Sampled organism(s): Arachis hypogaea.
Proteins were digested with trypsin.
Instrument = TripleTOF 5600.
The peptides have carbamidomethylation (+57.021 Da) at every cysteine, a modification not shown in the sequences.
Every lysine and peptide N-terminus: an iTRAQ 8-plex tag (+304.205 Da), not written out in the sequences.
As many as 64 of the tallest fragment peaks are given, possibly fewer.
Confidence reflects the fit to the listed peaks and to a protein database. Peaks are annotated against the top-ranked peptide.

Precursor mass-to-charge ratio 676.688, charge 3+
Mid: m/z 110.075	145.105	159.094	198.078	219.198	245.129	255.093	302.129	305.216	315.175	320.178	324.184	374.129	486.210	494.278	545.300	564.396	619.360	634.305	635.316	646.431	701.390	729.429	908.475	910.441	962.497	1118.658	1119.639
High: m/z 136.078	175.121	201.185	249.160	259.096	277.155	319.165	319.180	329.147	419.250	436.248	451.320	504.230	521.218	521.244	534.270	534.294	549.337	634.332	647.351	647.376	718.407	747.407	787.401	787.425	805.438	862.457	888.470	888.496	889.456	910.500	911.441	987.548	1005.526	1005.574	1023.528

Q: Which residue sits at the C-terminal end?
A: Arginine, i.e. R.

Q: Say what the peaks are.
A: 175.121 is y(1); 634.305 is y(6); 747.407 is y(7); 1023.528 is y(9); 419.250 is b(1); 647.376 is b(3); 718.407 is b(4); 805.438 is b(5); 1118.658 is b(8); 245.129 is y(2)-NH3; 1005.526 is y(9)-H2O; 647.351 is y(12)-NH3++; 701.390 is b(4)-NH3; 787.425 is b(5)-H2O; 888.470 is b(6)-H2O; 889.456 is b(6)-NH3; 987.548 is b(7)-H2O; 619.360 is a(3); 136.078 is imm(Y); 305.216 is cleaved tag

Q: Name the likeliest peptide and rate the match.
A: NDLASTVIYLISDGSR, probability 0.99

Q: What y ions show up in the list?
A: y1, y6, y7 and y9.

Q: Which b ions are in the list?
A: b1, b3, b4, b5 and b8.

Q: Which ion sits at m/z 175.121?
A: m/z 175.121 represents y(1), namely the last residue (R), charge 1+.